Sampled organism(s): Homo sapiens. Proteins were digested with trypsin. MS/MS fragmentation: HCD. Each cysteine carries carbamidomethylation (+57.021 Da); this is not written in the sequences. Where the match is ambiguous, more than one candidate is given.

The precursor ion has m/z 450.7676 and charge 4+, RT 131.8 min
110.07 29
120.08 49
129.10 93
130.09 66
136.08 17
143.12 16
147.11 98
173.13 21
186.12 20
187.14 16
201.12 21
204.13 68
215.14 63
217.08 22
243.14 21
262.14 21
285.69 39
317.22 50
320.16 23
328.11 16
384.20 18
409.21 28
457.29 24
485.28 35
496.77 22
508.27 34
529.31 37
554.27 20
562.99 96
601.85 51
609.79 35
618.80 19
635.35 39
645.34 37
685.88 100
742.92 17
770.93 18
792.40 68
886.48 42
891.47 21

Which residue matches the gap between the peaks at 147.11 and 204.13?
A residue mass of 57.02, that of glycine (G), matches the observed gap of 57.02.

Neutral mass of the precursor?
It comes to 1799.041 Da, via (m/z − 1.00728) × 4.

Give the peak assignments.
y1+ +K (147.11); y2+ +G (204.13); y3+ +I (317.22); y11++ (601.85); y14+++ +NRI (529.31); y15+++ +T (562.99); b2+ +LT (215.14); b4+ +NR (485.28); b4++ (243.14); y1-H2O+ (129.10); y1-NH3+ (130.09); y2-H2O+ (186.12); a2+ (187.14); a4+ (457.29); imm(F) (120.08)

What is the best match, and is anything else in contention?
LTNRIPIVRSFADIGK (0.99)